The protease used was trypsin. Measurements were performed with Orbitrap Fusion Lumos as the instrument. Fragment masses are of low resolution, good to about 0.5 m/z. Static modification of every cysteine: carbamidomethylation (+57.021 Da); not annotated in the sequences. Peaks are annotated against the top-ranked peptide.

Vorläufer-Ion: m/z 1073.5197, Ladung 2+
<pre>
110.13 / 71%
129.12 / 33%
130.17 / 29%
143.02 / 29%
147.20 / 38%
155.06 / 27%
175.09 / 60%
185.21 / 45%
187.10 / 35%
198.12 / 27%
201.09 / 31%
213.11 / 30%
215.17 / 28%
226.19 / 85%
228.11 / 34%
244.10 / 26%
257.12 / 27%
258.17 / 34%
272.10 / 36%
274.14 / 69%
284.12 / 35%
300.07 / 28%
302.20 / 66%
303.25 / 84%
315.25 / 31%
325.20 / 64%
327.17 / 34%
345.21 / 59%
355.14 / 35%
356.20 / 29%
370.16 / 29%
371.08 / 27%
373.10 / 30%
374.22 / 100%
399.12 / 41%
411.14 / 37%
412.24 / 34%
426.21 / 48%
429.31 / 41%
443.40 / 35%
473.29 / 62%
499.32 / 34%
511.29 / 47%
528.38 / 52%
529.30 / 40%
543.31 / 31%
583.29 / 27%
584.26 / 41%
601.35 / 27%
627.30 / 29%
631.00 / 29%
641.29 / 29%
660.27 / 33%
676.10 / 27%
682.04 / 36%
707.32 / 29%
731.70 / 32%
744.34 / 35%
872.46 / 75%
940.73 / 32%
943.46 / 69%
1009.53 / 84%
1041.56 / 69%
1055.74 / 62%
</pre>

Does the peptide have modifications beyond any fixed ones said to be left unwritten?
Yes, report methylation on E16.

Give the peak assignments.
147.20 → y1 +K
303.25 → y3 +GV
374.22 → y4 +A
473.29 → y5 +V
601.35 → y6 +Q
744.34 → y7 +E[Methyl]
872.46 → y9 +GA
943.46 → y10 +A
187.10 → b2 +VS
302.20 → b3 +D
373.10 → b4 +A
129.12 → y1-H2O
228.11 → y2-H2O
583.29 → y6-H2O
284.12 → b3-H2O
355.14 → b4-H2O
426.21 → b5-H2O
627.30 → b7-H2O
274.14 → a3

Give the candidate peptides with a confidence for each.
VSDAASNDNESLAGAE[Methyl]QVAGVK
Assignment confidence: fairly confident, 90%
Also possible: none found